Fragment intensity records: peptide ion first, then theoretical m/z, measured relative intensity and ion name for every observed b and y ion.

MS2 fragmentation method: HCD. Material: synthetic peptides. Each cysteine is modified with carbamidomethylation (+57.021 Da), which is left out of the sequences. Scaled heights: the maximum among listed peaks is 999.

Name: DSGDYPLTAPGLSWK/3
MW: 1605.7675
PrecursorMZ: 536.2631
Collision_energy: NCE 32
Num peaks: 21
147.113 170 y1+
203.066 280 b2+
260.088 90 b3+
333.192 40 y2+
344.195 999 y6++
375.115 130 b4+
379.713 40 y7++
420.224 70 y3+
533.308 40 y4+
535.306 90 y10++
538.178 260 b5+
590.330 280 y5+
635.231 140 b6+
687.382 789 y6+
748.315 80 b7+
758.420 110 y7+
849.362 30 b8+
859.467 220 y8+
920.400 30 b9+
972.551 40 y9+
1069.604 30 y10+

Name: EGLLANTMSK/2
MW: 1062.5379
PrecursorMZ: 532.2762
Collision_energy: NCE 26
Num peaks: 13
147.113 40 y1+
187.071 160 b2+
234.145 100 y2+
300.155 190 b3+
365.185 40 y3+
382.702 130 y7++
413.239 10 b4+
439.244 60 y8++
580.276 410 y5+
651.313 999 y6+
764.397 500 y7+
877.481 50 y8+
934.503 10 y9+

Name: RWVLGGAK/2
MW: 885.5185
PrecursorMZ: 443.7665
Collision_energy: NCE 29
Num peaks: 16
147.113 919 y1+
218.150 250 y2+
275.171 160 y3+
278.174 10 b4++
306.684 70 b5++
332.193 300 y4+
335.195 40 b6++
343.188 50 b2+
442.256 220 b3+
445.277 200 y5+
544.345 80 y6+
555.340 270 b4+
612.362 210 b5+
669.383 999 b6+
730.425 130 y7+
740.420 929 b7+

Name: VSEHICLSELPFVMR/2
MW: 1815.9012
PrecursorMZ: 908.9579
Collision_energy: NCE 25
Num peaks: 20
175.119 140 y1+
306.159 120 y2+
405.228 60 y3+
453.209 519 b4+
566.293 779 b5+
649.349 729 y5+
726.324 260 b6+
751.386 589 y12++
762.433 240 y6+
815.908 260 y13++
839.408 340 b7+
859.424 170 y14++
891.476 340 y7+
926.440 120 b8+
978.508 659 y8+
1055.483 160 b9+
1091.592 290 y9+
1168.567 450 b10+
1251.622 999 y10+
1364.707 330 y11+

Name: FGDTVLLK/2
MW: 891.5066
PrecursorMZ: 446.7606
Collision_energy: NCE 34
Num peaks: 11
147.113 410 y1+
205.097 300 b2+
260.197 549 y2+
320.124 130 b3+
373.281 500 y3+
421.172 50 b4+
472.349 130 y4+
520.240 30 b5+
573.397 250 y5+
688.424 300 y6+
745.445 999 y7+

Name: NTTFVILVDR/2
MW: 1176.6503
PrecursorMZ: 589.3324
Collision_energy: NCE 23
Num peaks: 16
175.119 90 y1+
216.098 929 b2+
290.146 160 y2+
317.146 120 b3+
389.214 280 y3+
431.263 20 y7++
464.214 150 b4+
481.787 110 y8++
502.298 450 y4+
563.282 230 b5+
615.382 799 y5+
676.366 100 b6+
714.451 789 y6+
789.451 90 b7+
861.519 819 y7+
962.567 999 y8+

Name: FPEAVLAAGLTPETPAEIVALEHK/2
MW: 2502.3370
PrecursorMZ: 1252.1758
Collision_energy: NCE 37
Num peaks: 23
147.113 171 y1+
245.128 439 b2+
284.172 560 y2+
374.171 536 b3+
413.214 195 y3+
445.208 999 b4+
526.298 268 y4+
544.277 828 b5+
597.336 779 y5+
657.361 414 b6+
696.404 463 y6+
728.398 366 b7+
799.435 171 b8+
809.488 317 y7+
856.456 171 b9+
1106.620 536 y10+
1207.668 292 y11+
1433.763 901 y13+
1534.811 341 y14+
1647.895 122 y15+
1704.917 292 y16+
1775.954 244 y17+
1846.991 146 y18+

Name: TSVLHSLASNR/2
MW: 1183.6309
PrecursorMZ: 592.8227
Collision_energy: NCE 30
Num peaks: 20
175.119 60 y1+
189.087 120 b2+
288.155 320 b3+
289.162 40 y2+
376.194 80 y3+
392.707 559 y7++
401.239 80 b4+
447.231 180 y4+
449.249 270 y8++
498.783 190 y9++
538.298 160 b5+
542.299 140 y10++
560.315 240 y5+
625.330 80 b6+
647.347 999 y6+
738.414 20 b7+
784.406 919 y7+
809.452 40 b8+
897.490 340 y8+
996.559 70 y9+

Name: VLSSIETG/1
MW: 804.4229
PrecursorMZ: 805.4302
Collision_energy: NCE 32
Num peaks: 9
177.087 125 y2+
213.160 999 b2+
300.192 362 b3+
306.130 487 y3+
387.224 649 b4+
419.214 100 y4+
500.308 150 b5+
629.350 125 b6+
730.398 62 b7+

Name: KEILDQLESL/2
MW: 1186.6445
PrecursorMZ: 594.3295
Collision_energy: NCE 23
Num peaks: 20
132.102 200 y1+
219.134 799 y2+
258.145 20 b2+
348.177 80 y3+
364.203 40 b6++
371.229 120 b3+
420.745 60 b7++
461.261 40 y4+
484.313 160 b4+
485.266 110 b8++
528.782 170 b9++
589.319 40 y5+
599.340 110 b5+
704.346 60 y6+
727.398 220 b6+
817.430 60 y7+
840.483 380 b7+
930.514 20 y8+
969.525 999 b8+
1056.557 260 b9+

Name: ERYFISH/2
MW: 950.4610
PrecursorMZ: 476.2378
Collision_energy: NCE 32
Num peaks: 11
156.077 999 y1+
243.109 380 y2+
286.151 80 b2+
356.193 40 y3+
411.716 50 y6++
449.214 60 b3+
503.261 30 y4+
596.283 340 b4+
666.325 30 y5+
709.367 260 b5+
796.399 350 b6+

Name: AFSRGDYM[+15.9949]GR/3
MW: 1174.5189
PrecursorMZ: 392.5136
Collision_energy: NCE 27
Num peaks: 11
175.119 20 y1+
219.113 50 b2+
232.140 50 y2+
379.176 40 y3+
435.698 20 y7++
479.214 999 y8++
542.239 40 y4+
552.748 529 y9++
634.294 40 b6+
714.288 20 y6+
797.358 10 b7+

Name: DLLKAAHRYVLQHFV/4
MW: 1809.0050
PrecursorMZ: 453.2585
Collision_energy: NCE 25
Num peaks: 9
118.086 20 y1+
229.118 30 b2+
265.155 20 y2+
453.269 999 b8++
490.277 10 y12+++
515.960 40 b13+++
527.972 150 y13+++
670.865 20 y11++
704.907 30 b12++